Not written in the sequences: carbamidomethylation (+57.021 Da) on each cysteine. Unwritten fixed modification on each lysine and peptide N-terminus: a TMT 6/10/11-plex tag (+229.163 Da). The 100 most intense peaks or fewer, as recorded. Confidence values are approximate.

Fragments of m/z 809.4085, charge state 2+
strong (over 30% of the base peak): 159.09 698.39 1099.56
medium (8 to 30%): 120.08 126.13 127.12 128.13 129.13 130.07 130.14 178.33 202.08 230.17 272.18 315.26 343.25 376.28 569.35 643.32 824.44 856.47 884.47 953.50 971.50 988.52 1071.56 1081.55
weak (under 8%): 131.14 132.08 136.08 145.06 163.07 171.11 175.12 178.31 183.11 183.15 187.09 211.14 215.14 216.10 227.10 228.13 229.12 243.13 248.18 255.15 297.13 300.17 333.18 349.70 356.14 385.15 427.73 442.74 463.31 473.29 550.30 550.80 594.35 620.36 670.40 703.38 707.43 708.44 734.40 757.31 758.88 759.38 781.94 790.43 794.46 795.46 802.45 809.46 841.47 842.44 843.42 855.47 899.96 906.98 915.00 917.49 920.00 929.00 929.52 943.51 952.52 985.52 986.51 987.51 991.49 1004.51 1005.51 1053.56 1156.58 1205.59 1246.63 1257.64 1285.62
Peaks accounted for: tag reporter (126.13) | tag reporter (127.12) | tag reporter (128.13) | tag reporter (129.13) | tag reporter (130.14) | tag reporter (131.14) | y2-H2O (145.06) | imm(W) (159.09) | y2 (163.07) | int. LG (171.11) | y3-H2O (202.08) | int. SQ (216.10) | int. PE (227.10) | int. LGG (228.13) | intact tag (230.17) | int. WL-CO (272.18) | int. WL (300.17) | a1 (315.26) | y4 (333.18) | b1 (343.25) | int. PEE (356.14) | b3 (569.35) | a4 (670.40) | b4 (698.39) | a5 (856.47) | b5 (884.47) | a6 (943.51) | b6-H2O (953.50) | b6 (971.50) | a7 (1071.56) | b7-H2O (1081.55) | b7 (1099.56) | a8 (1257.64) | b8 (1285.62)
Proposed peptide: LPEEWSQWLGGS, 99%
Mods: only the fixed ones
Elemental formula: C72[13C]4H109N16[15N]O22
Precursor mass error: -0.8 ppm
Share of listed intensity explained: 61%
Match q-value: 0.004
Organism: Homo sapiens
Order not fixed by the main ion series: P2-E3, L9-G10, G11-S12

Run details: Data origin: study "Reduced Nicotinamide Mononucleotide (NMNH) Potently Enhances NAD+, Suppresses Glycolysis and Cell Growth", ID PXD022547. The specimen is from Homo sapiens. Experimental condition: material: cultured cells. Protein digestion was performed with trypsin. Recorded with HCD fragmentation (instrument: Orbitrap Fusion Lumos).